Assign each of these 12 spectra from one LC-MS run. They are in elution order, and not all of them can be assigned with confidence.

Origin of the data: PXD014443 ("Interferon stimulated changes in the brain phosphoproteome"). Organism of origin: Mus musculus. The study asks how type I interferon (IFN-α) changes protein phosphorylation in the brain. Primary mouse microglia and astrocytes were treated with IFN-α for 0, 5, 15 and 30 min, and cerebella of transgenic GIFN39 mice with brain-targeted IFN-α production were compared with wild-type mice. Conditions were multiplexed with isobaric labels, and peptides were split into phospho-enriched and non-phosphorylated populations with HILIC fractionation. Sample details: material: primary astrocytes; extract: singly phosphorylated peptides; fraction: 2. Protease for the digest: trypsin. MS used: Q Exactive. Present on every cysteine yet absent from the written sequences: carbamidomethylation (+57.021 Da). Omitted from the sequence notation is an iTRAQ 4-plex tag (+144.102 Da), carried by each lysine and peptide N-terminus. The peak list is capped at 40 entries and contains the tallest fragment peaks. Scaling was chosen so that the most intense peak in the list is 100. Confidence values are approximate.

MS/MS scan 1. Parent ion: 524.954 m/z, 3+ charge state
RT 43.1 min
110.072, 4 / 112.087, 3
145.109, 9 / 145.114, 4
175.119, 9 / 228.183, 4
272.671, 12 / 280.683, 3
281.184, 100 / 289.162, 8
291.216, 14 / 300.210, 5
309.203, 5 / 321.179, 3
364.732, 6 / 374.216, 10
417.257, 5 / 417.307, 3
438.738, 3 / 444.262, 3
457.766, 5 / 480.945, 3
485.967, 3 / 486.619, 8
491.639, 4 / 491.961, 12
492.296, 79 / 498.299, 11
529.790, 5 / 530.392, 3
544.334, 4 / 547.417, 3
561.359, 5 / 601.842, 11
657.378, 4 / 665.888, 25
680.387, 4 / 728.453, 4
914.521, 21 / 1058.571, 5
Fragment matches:
- y3^2, 281.184
- precursor-H3PO4^3, 492.296
- b6-H3PO4, 914.521
- y1, 291.216
- y3-NH3^2, 272.671
- y5^2, 374.216
- whole tag, 145.109
- b4-H3PO4^2, 364.732
- y8-H3PO4^2, 529.790
- b3-H3PO4^2, 300.210
- y3, 561.359
- b6-H3PO4^2, 457.766
- y8-H3PO4, 1058.571
- b4-H3PO4, 728.453
- y3-NH3, 544.334
- b2, 530.392
- b1, 417.307
- R-NH3 immonium, 112.087
- y6^2, 438.738
Suggested sequence: KLS[Phospho]EADNRK
Confidence in the match: 0.99

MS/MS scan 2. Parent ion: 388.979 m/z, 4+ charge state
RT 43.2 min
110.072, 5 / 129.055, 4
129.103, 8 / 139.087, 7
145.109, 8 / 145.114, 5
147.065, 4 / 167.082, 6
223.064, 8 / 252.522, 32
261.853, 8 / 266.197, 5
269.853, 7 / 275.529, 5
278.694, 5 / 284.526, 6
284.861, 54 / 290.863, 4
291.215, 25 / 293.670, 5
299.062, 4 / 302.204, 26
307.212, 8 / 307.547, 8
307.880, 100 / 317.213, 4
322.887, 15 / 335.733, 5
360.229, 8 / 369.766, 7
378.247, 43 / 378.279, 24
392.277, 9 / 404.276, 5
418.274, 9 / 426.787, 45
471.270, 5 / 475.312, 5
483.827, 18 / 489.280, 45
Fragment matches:
- b5-H3PO4^2, 426.787
- y3-NH3, 489.280
- y2, 378.247
- y1, 291.215
- b4^2, 392.277
- whole tag, 145.109
- b4^3, 261.853
- y4-NH3^2, 293.670
- b3^2, 335.733
- b2-NH3^2, 278.694
- b6-H3PO4^2, 475.312
Suggested sequence: KRPLS[Phospho]PQSK
Confidence in the match: 0.99

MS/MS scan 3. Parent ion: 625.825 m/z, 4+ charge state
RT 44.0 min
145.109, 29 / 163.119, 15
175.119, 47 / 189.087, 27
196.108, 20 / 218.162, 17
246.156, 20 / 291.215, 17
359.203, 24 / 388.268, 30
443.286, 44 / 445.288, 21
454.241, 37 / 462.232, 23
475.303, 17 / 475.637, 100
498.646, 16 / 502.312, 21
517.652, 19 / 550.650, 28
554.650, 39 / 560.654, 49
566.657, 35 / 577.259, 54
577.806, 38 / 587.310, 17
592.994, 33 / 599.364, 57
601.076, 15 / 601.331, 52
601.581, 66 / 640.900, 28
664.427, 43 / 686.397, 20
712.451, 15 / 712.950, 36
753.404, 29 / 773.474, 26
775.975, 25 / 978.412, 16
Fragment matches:
- y10^3, 475.637
- precursor-H3PO4^4+i, 601.581
- y5, 599.364
- b4, 577.259
- precursor-H3PO4^4, 601.331
- y9^3, 443.286
- y9^2, 664.427
- y10^2, 712.950
- y2, 388.268
- whole tag, 145.109
- int(TS), 189.087
- y12-H3PO4^2, 775.975
- b3, 462.232
- y3, 445.288
- y4, 502.312
- y6, 686.397
- b1, 246.156
- y1, 291.215
- a1, 218.162
- b9-H3PO4, 978.412
Suggested sequence: TSEDTSSGS[Phospho]PPKKSPGGPK
Confidence in the match: 0.70
Not ruled out: TSEDTS[Phospho]SGSPPKKSPGGPK, 0.15; TSEDTSS[Phospho]GSPPKKSPGGPK, 0.05; TSEDT[Phospho]SSGSPPKKSPGGPK, 0.05
The peaks do not settle the modification site.

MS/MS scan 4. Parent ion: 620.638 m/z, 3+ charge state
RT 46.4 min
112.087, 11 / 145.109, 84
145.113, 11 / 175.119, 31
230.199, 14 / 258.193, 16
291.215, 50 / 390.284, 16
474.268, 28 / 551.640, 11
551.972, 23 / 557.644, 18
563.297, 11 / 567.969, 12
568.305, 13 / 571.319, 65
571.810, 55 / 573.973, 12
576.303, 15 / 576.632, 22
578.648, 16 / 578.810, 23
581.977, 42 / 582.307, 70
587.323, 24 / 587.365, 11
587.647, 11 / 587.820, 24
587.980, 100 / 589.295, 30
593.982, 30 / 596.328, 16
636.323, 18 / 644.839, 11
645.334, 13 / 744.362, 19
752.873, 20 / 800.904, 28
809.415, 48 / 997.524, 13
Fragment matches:
- precursor-H3PO4^3, 587.980
- whole tag, 145.109
- y1, 291.215
- b4, 589.295
- b3, 474.268
- y8-H3PO4^2+i, 587.820
- y8-H3PO4^2, 587.323
- y11-H3PO4^2, 752.873
- b1, 258.193
- y2, 390.284
- a1, 230.199
- b7-H2O, 997.524
- R-NH3 immonium, 112.087
- y4-H3PO4, 587.365
- y9-H3PO4^2, 644.839
Suggested sequence: ITDDNRRCS[Phospho]QVK
Confidence in the match: 0.99

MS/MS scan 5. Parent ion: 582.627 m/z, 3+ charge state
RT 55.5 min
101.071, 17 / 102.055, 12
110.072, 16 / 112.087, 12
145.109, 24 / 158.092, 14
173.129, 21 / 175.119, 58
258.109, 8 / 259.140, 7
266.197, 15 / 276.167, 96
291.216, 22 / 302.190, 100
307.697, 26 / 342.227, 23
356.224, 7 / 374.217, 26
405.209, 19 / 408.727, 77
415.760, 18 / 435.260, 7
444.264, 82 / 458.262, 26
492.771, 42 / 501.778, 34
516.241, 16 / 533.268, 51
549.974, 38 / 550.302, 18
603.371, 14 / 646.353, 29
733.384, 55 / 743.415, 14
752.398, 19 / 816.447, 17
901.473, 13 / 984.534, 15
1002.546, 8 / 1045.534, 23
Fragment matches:
- b3^2, 302.190
- y2, 276.167
- b6-H3PO4^2, 408.727
- y1, 175.119
- y6, 733.384
- y4, 533.268
- precursor-H3PO4^3, 549.974
- b8-H3PO4^2, 501.778
- y5, 646.353
- b7-H3PO4^2, 458.262
- b5^2, 374.217
- whole tag, 145.109
- y10-H3PO4, 1045.534
- y3, 405.209
- b6-H3PO4, 816.447
- Q immonium, 101.071
- y4-NH3, 516.241
- y1-NH3, 158.092
- b3, 603.371
- y8-H3PO4, 901.473
- R-NH3 immonium, 112.087
- E immonium, 102.055
- b8-H3PO4, 1002.546
- int(QE), 258.109
- y2-NH3, 259.140
Suggested sequence: AKDSGS[Phospho]VSLQETR
Confidence in the match: 0.98

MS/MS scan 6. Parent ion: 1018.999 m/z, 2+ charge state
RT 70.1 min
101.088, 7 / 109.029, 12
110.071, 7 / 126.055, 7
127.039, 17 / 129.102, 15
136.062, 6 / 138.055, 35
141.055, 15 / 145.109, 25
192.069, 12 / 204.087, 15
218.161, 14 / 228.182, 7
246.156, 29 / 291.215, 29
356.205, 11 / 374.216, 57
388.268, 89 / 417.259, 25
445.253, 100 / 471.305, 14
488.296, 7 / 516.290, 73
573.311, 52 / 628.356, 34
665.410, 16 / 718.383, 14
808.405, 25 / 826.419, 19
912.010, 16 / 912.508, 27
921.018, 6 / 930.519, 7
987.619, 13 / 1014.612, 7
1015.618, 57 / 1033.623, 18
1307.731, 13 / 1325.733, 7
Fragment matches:
- b3, 445.253
- y2, 388.268
- b4, 516.290
- y8-H3PO4, 1015.618
- b2, 374.216
- b5, 573.311
- b1, 246.156
- y1, 291.215
- a3, 417.259
- whole tag, 145.109
- b8-H3PO4, 826.419
- y5-H3PO4, 665.410
- y3-H3PO4, 471.305
- a1, 218.161
- b2-H2O, 356.205
- a4, 488.296
Suggested sequence: TQAAGPSS[Phospho]PPRPPT[Phospho]PK
Confidence in the match: 0.85
Not ruled out: TQAAGPS[Phospho]SPPRPPT[Phospho]PK, 0.10
The peaks do not settle the modification site.

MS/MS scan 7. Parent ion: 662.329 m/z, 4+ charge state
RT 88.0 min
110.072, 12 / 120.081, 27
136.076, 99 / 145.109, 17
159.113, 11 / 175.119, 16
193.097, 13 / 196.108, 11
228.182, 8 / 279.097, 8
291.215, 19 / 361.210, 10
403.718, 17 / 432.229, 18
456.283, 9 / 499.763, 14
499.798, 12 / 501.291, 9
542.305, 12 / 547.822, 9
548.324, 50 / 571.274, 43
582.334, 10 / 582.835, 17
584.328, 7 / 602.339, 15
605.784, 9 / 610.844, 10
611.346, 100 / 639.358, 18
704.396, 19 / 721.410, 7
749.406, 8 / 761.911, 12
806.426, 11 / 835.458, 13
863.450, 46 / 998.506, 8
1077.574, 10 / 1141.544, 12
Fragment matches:
- y10-H3PO4^2, 611.346
- Y immonium, 136.076
- y8^2, 548.324
- b7, 863.450
- b9^2, 571.274
- F immonium, 120.081
- y1, 291.215
- y12-H3PO4^2, 704.396
- y5, 639.358
- b7^2, 432.229
- y9-H3PO4^2, 582.835
- whole tag, 145.109
- b6^2, 403.718
- b4, 602.339
- a7, 835.458
- y7^2, 499.798
- y13-H3PO4^2, 761.911
- b9, 1141.544
- b6, 806.426
- y4, 582.334
- y6^2, 456.283
- b10-H2O^2, 605.784
- b3, 501.291
- b5, 749.406
- int(YD), 279.097
- a5, 721.410
- b4-H2O, 584.328
Suggested sequence: RAETFGGYDSVGS[Phospho]PSKGGSFK
Confidence in the match: 0.95

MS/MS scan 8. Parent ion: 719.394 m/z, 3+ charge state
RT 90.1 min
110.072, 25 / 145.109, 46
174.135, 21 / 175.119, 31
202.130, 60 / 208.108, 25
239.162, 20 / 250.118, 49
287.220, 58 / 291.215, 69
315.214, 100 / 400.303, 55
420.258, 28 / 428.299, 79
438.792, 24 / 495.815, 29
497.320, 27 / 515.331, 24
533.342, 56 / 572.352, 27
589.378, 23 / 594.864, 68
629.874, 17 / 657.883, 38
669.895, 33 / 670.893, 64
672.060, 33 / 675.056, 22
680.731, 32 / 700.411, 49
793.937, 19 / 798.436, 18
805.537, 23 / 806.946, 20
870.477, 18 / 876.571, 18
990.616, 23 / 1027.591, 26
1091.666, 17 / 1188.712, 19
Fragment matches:
- b2, 315.214
- b3, 428.299
- y1, 291.215
- y8^2, 594.864
- b1, 202.130
- a2, 287.220
- y3, 533.342
- a3, 400.303
- b6, 700.411
- whole tag, 145.109
- y6^2, 495.815
- y2, 420.258
- b4-H2O, 497.320
- b5, 572.352
- y5^2, 438.792
- b4, 515.331
- y4, 805.537
- y6, 990.616
- a1, 174.135
- y8, 1188.712
- y5, 876.571
- b8-H3PO4, 870.477
- y7, 1091.666
Suggested sequence: GLLSGQTS[Phospho]PTNAKLEK
Confidence in the match: 0.90
Not ruled out: GLLSGQT[Phospho]SPTNAKLEK, 0.05
The peaks do not settle the modification site.

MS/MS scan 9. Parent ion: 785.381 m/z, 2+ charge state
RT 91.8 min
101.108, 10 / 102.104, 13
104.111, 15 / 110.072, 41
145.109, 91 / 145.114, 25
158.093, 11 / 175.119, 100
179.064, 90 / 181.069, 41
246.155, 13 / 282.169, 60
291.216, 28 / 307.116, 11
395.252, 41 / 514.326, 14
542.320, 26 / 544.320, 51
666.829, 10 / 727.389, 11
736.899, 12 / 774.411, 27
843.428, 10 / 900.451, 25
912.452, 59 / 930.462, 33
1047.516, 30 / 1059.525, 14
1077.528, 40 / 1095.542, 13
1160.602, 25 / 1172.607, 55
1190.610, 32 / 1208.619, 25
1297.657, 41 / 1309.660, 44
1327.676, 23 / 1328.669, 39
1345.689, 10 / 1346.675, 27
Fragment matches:
- y1, 175.119
- whole tag, 145.109
- b1, 282.169
- y5, 544.320
- b2, 395.252
- b11-H3PO4, 1297.657
- H immonium, 110.072
- y10-H3PO4, 1077.528
- y9-H3PO4, 930.462
- y11-H3PO4, 1190.610
- y7, 774.411
- b3, 542.320
- a3, 514.326
- y2, 246.155
- y1-NH3, 158.093
- y8-H3PO4, 843.428
Suggested sequence: HLFSS[Phospho]TENLAAR
Confidence in the match: 0.90
Not ruled out: HLFS[Phospho]STENLAAR, 0.05
The peaks do not settle the modification site.

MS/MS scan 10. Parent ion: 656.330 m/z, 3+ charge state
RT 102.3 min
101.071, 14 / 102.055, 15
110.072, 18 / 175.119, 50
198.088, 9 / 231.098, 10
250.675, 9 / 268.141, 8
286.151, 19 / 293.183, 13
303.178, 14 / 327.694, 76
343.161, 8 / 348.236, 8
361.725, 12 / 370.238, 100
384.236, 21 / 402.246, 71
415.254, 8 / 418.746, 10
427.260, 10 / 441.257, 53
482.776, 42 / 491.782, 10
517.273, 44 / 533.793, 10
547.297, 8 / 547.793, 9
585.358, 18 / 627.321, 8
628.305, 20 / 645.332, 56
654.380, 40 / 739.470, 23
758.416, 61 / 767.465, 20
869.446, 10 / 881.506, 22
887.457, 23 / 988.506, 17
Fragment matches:
- b5-H3PO4^2, 327.694
- y3, 402.246
- y6, 758.416
- y5, 645.332
- b7-H3PO4^2, 441.257
- y1, 175.119
- y4, 517.273
- b5-H3PO4, 654.380
- y7, 887.457
- b7-H3PO4, 881.506
- b6-H3PO4^2, 384.236
- b6-H3PO4, 767.465
- y5-NH3, 628.305
- y2-NH3, 286.151
- b4, 585.358
- y8, 988.506
- E immonium, 102.055
- y2, 303.178
- Q immonium, 101.071
- b4^2, 293.183
- y7-H2O, 869.446
- int(TE), 231.098
- b8-H3PO4^2, 491.782
- y5-H2O, 627.321
- int(QDV), 343.161
- b2, 415.254
Suggested sequence: RNLGS[Phospho]INTELQDVQR
Confidence in the match: 0.99

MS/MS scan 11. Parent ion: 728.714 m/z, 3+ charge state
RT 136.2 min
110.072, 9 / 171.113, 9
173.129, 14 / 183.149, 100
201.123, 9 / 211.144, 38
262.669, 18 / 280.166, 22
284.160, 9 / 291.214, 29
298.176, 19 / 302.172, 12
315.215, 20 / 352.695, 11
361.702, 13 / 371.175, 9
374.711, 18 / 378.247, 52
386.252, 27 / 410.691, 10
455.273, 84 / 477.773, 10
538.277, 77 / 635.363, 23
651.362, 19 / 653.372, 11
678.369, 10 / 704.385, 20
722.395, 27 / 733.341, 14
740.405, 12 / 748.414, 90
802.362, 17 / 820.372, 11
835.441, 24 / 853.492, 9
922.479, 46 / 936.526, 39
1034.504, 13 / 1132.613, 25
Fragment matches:
- int(PI-CO), 183.149
- y5, 748.414
- b4-H3PO4, 455.273
- y3, 538.277
- y2, 378.247
- y7, 922.479
- int(PI), 211.144
- y1, 291.214
- b3, 386.252
- y9, 1132.613
- y6, 835.441
- int(PIS-H2O), 280.166
- b2, 315.215
- y4, 651.362
- int(PIS), 298.176
- y5^2, 374.711
- int(SI-CO), 173.129
- b6-H2O, 733.341
- b9-H2O, 1034.504
- int(TSI), 302.172
- b7-H3PO4, 740.405
- b6-H3PO4, 653.372
- b7-H2O, 820.372
- b8-H3PO4, 853.492
- int(SI), 201.123
- int(PLC), 371.175
- int(TSI-H2O), 284.160
Suggested sequence: GLAS[Phospho]PTSITPISSPLCSK
Confidence in the match: 0.99

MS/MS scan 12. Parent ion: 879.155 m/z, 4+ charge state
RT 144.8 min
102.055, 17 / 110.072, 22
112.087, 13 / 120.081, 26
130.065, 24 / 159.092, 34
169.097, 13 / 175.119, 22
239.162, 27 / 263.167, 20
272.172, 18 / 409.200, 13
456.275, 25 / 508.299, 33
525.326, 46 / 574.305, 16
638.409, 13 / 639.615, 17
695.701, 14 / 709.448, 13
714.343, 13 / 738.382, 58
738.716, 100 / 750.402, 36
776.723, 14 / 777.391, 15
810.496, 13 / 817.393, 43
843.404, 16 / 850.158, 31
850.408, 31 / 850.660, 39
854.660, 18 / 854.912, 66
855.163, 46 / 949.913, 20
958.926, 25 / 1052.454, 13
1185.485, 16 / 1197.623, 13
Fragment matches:
- y19^3+i, 738.716
- precursor-H3PO4^4+i, 854.912
- y19^3, 738.382
- precursor-H3PO4^4+2i, 855.163
- y4, 525.326
- b6, 817.393
- y13^2, 750.402
- W immonium, 159.092
- y4-NH3, 508.299
- y8^2, 456.275
- b16-H3PO4^2, 958.926
- y1, 175.119
- y4^2, 263.167
- precursor-H3PO4^4, 854.660
- y2, 272.172
- E immonium, 102.055
- b4, 574.305
- b19-NH3^2, 1185.485
- y20^3, 776.723
- y6, 709.448
- R-NH3 immonium, 112.087
- y5, 638.409
- y11-NH3, 1197.623
- y7, 810.496
- b6^2, 409.200
Suggested sequence: ASRDQDSS[Phospho]DDERALEDWVSSETTALPRPR
Confidence in the match: 0.60
Not ruled out: ASRDQDS[Phospho]SDDERALEDWVSSETTALPRPR, 0.30
The peaks do not settle the modification site.